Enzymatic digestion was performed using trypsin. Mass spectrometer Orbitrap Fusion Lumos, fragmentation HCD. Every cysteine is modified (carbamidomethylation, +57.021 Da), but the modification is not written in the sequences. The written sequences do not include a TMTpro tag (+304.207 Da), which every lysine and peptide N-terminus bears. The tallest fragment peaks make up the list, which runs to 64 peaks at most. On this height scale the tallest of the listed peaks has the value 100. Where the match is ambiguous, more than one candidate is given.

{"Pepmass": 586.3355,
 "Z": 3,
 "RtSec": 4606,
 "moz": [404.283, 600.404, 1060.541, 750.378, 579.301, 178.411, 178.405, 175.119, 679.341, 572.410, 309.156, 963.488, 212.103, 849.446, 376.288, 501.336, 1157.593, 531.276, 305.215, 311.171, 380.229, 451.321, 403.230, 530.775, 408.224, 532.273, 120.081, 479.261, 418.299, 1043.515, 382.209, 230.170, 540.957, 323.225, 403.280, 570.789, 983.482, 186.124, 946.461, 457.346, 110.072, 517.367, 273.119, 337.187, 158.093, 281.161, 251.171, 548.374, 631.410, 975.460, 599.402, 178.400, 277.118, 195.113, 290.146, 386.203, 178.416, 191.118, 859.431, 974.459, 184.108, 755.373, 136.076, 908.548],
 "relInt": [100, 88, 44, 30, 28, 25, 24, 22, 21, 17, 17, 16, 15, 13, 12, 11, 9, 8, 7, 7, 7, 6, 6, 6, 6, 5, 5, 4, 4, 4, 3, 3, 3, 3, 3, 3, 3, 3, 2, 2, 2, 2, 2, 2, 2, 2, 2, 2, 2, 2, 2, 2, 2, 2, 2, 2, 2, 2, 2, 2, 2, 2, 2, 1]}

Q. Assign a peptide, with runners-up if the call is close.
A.
#1 VPVPPNVAFELDR, 0.99

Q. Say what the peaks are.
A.
m/z 120.081: F immonium
m/z 158.093: y1-NH3
m/z 175.119: y1
m/z 184.108: PN-CO internal
m/z 195.113: PP internal
m/z 212.103: PN internal
m/z 273.119: y2-NH3
m/z 277.118: FE internal
m/z 290.146: y2
m/z 305.215: intact tag
m/z 309.156: PPN internal
m/z 311.171: PNV internal
m/z 376.288: a1
m/z 382.209: PNVA internal
m/z 386.203: y3-NH3
m/z 403.230: y3
m/z 404.283: b1
m/z 408.224: VPPN internal
m/z 479.261: PPNVA internal
m/z 501.336: b2
m/z 530.775: y9(2+)
m/z 532.273: y4
m/z 570.789: y10-NH3(2+)
m/z 572.410: a3
m/z 579.301: y10(2+)
m/z 600.404: b3
m/z 679.341: y5
m/z 750.378: y6
m/z 849.446: y7
m/z 908.548: b6
m/z 946.461: y8-NH3
m/z 963.488: y8
m/z 1043.515: y9-NH3
m/z 1060.541: y9
m/z 1157.593: y10

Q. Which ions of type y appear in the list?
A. y1, y2, y3, y4, y5, y6, y7, y8, y9 and y10.

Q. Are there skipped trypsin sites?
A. None present.